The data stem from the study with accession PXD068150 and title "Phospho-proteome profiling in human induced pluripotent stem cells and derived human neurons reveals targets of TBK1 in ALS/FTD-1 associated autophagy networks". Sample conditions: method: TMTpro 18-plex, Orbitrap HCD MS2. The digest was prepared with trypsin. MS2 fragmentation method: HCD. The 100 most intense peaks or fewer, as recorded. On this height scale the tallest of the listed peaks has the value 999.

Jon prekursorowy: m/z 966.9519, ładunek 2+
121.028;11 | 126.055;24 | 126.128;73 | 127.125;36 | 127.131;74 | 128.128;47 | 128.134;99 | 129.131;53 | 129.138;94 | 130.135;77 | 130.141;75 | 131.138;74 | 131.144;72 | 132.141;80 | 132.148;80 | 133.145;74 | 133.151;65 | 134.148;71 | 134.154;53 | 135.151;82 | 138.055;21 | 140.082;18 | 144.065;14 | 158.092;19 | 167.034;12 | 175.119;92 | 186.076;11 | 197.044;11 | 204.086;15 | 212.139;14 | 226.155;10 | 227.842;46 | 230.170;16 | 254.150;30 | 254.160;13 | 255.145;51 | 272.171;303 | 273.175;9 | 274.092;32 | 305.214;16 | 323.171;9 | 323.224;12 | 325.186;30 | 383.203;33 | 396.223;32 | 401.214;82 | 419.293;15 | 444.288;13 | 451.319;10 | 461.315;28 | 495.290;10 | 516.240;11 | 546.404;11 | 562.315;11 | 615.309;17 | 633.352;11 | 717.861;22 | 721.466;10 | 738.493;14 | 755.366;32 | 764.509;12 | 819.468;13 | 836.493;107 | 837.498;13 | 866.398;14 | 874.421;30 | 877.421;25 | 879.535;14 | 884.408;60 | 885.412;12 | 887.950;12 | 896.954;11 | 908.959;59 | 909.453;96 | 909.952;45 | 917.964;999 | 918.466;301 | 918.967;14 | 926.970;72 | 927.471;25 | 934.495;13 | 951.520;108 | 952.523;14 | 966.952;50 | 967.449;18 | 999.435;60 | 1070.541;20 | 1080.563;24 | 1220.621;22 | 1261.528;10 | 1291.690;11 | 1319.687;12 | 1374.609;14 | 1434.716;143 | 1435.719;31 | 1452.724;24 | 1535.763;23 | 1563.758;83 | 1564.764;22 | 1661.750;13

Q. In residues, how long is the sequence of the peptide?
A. It has 13 residues.

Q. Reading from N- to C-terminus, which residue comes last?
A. Arginine (R).

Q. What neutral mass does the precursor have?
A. (m/z − 1.00728) × 2 = 1931.889 Da.

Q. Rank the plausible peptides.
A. (tmtpro)-RLFDDEAS(ph)VDEPR
Match probability: 99%
Close rivals: none

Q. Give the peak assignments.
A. parent-H3PO4^2 (917.964), y2 (272.171), parent-H3PO4^2+i (918.466), b10-H3PO4 (1434.716), b5 (951.520), b4 (836.493), reporter (128.134), reporter (129.138), y1 (175.119), b11-H3PO4 (1563.758), y3 (401.214), reporter (135.151), reporter (132.141), reporter (132.148), reporter (130.135), reporter (130.141), reporter (127.131), reporter (131.138), reporter (133.145), reporter (126.128), reporter (131.144), reporter (134.148), reporter (133.151), y8-H3PO4 (884.408), y9-H3PO4 (999.435), reporter (129.131), reporter (134.154), y2-NH3 (255.145), parent^2 (966.952), reporter (128.128), reporter (127.125), y3-H2O (383.203), y7-H3PO4 (755.366), b10-H3PO4+i (1435.719), b1 (461.315), b6 (1080.563), b8-H3PO4 (1220.621), b10-H3PO4^2 (717.861), b11-H3PO4+i (1564.764), y1-NH3 (158.092), parent^2+i (967.449), y5 (615.309), whole tag (305.214), parent-H3PO4^2+2i (918.967), y12-H3PO4 (1374.609), b5+i (952.523), b4-NH3 (819.468), y2-H2O (254.160), b5-NH3 (934.495), b4+i (837.498), b11 (1661.750), y8-H3PO4+i (885.412), b9-H3PO4 (1319.687), a2 (546.404), y4 (516.240), b3 (721.466), y11-H3PO4 (1261.528), y2+i (273.175)

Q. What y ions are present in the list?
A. y1, y2, y3, y4 and y5.